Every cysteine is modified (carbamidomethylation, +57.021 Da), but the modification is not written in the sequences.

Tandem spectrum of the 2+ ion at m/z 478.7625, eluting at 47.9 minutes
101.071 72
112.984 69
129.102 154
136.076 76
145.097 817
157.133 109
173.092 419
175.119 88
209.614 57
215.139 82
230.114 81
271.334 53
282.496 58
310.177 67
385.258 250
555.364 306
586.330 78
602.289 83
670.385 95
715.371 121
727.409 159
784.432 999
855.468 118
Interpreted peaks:
m/z 175.12: y1 +R
m/z 385.26: y3 +PL
m/z 555.36: y5 +GL
m/z 670.39: y6 +D
m/z 727.41: y7 +G
m/z 784.43: y8 +G
m/z 855.47: y9 +A
m/z 173.09: b2 +TA
m/z 230.11: b3 +G
m/z 145.10: a2
Suggested sequence: TAGGDGLPLR
Confidence in the match: secure, 99%
Mods: none | Formula: C40H69N13O14 | Monoisotopic mass: 955.5087 Da | Matched intensity: 76% | Backbone bonds with an ion: 7 of 9 | From protein: PDZ domain-containing protein (BV898_13589, A0A1W0WAB1) | Residues: 303-312 | Stretches of unproven order: G6-L7, P8-L9

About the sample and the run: The study covers Ramazzottius varieornatus and Hypsibius exemplaris. Sample details: material: storage cells; treatment: starved 48 h. The proteins were cleaved with trypsin. Tandem mass spectra were obtained on Orbitrap Exploris 480 by means of HCD fragmentation.